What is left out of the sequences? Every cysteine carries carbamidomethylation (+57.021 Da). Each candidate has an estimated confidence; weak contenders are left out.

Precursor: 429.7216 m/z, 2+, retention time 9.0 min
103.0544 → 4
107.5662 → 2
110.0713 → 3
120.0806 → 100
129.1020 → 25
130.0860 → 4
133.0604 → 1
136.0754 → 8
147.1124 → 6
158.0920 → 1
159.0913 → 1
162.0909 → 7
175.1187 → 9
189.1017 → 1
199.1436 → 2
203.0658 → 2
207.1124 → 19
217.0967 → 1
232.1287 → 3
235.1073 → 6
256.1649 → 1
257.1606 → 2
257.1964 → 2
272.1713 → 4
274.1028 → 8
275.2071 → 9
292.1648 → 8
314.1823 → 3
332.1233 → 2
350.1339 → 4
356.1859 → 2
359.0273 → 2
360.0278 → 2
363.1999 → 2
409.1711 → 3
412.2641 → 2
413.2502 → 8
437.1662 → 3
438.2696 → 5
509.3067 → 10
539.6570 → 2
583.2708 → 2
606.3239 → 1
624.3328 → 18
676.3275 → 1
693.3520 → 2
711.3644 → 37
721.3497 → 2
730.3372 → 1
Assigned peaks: 120.0806 is immonium F; 711.3644 is y6; 129.1020 is y1-H2O; 207.1124 is a2; 624.3328 is y5; 509.3067 is y4; 275.2071 is y2; 274.1028 is internal-SDA; 292.1648 is internal-YK; 136.0754 is immonium Y; 235.1073 is b2; 147.1124 is y1; 438.2696 is y3; 130.0860 is y1-NH3; 350.1339 is b3; 437.1662 is internal-SDAY; 693.3520 is y6-H2O; 203.0658 is internal-SD; 332.1233 is b3-H2O; 257.1964 is y2-H2O; 356.1859 is y6^2; 363.1999 is internal-AYK; 606.3239 is y5-H2O; 217.0967 is b2-H2O
Putative IDs:
  FSDAYKK 99%
Mods: none
Formula: C40H59N9O12
Theoretical neutral mass: 857.4283 Da
Error: +0.4 ppm
Matched intensity: 81%
Bonds covered: 6 of 6
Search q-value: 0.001
Source protein: Collagen alpha-6(VI) chain (COL6A6, A6NMZ7)
Position in protein: 1815-1821
Organism: Homo sapiens

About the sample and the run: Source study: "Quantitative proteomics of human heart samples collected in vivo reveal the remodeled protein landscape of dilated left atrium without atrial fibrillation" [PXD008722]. Sample species: Homo sapiens. Proteolytic enzyme: trypsin. Acquired on Q Exactive with HCD.